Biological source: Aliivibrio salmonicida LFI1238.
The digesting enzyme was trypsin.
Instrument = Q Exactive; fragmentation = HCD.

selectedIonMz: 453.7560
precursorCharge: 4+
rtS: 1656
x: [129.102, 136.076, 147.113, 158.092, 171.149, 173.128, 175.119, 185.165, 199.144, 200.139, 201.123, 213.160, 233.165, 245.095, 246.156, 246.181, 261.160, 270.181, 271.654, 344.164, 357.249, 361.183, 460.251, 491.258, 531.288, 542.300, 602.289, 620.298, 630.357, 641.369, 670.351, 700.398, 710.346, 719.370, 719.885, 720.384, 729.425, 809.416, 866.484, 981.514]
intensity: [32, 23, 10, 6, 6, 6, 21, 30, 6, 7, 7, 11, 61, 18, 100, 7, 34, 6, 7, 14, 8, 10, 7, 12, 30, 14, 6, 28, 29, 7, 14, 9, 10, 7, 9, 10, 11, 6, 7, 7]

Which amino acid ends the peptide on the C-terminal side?
Arginine, i.e. R.

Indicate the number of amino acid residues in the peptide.
16 residues in total.

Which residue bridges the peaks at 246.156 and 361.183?
The residue matching the gap of 115.027 is aspartate (D), residue mass 115.027.

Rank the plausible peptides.
LFLVTEKDHVVAVDAR
Match confidence: very high
Runners-up: n/a

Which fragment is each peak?
y2 246.156 | a2 233.165 | b2 261.160 | int LV-CO 185.165 | y5 531.288 | y6 630.357 | y1 175.119 | y12^2+ 670.351 | b9^2+ 542.300 | y9^2+ 491.258 | int LV 213.160 | y7 729.425 | y3 361.183 | y13^2+ M+1 720.384 | y13^2+ 719.885 | int VT 201.123 | y4 460.251 | y9 981.514 | b11^2+ 641.369 | y8 866.484 | int VVA 270.181 | y1-NH3 158.092 | int VV 199.144 | int VV-CO 171.149 | int VT-CO 173.128